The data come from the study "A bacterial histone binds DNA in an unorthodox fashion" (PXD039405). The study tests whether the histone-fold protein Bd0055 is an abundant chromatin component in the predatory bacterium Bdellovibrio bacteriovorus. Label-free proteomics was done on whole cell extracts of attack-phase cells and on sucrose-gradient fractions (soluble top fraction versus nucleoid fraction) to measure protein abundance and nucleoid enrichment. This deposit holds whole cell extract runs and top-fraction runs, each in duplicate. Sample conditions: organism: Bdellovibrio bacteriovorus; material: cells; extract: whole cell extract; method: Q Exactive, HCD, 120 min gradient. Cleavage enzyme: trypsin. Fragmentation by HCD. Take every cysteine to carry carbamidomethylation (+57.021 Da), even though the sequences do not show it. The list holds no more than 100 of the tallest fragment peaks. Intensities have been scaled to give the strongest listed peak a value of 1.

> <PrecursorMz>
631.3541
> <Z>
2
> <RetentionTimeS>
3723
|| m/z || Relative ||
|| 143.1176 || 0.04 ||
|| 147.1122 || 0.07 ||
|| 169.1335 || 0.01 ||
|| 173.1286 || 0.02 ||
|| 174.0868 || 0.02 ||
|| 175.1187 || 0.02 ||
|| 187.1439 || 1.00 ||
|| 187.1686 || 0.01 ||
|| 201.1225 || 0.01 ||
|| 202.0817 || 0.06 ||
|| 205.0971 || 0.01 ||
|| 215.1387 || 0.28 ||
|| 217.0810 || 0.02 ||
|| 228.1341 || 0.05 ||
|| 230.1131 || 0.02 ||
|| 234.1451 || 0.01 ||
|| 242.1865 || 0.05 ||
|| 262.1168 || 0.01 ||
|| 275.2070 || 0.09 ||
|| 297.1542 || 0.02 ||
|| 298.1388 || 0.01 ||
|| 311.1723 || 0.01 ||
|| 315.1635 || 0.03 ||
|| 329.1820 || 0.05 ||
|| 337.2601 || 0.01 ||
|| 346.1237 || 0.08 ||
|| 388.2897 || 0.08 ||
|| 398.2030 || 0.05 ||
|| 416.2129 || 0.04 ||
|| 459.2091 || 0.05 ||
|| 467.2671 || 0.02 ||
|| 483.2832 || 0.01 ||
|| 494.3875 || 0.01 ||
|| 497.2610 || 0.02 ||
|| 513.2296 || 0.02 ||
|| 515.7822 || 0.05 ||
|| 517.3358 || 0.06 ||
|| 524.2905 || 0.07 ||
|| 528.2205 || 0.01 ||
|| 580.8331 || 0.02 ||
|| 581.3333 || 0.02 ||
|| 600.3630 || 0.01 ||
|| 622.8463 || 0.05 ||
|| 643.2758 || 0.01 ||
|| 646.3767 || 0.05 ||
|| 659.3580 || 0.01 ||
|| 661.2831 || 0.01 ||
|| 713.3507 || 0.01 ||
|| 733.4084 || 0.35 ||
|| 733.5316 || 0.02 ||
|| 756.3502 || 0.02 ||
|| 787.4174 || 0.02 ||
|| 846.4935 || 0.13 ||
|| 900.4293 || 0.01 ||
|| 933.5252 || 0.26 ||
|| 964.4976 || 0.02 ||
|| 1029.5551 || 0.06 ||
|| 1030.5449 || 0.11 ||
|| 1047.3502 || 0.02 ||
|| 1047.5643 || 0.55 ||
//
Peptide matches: {"TLNSLSEELKK": "99%"}
Chemical formula: C54H96N14O20 | Calculated mass: 1260.6925 Da | Mass error: +0.9 ppm | Backbone bonds with an ion: 10 of 10 | Organism: Bdellovibrio bacteriovorus | Residues whose order the peaks leave open: none
Peak assignments: 147.1122 y1 | 173.1286 int(SL-CO) | 174.0868 int(NS-CO) | 187.1439 a2 | 201.1225 int(SL) | 202.0817 int(NS) | 215.1387 b2 | 217.0810 int(SE) | 228.1341 int(LN) | 242.1865 int(LK) | 275.2070 y2 | 297.1542 int(LNS-H2O) | 311.1723 b3-H2O | 315.1635 int(LNS) | 329.1820 b3 | 346.1237 int(SEE) | 388.2897 y3 | 398.2030 b4-H2O | 416.2129 b4 | 459.2091 int(LSEE) | 467.2671 y8^2 | 515.7822 y9-NH3^2 | 517.3358 y4 | 524.2905 y9^2 | 580.8331 y10^2 | 581.3333 y10^2 13C | 622.8463 precursor-NH3^2 | 646.3767 y5 | 733.4084 y6 | 846.4935 y7 | 933.5252 y8 | 1029.5551 y9-H2O | 1030.5449 y9-NH3 | 1047.5643 y9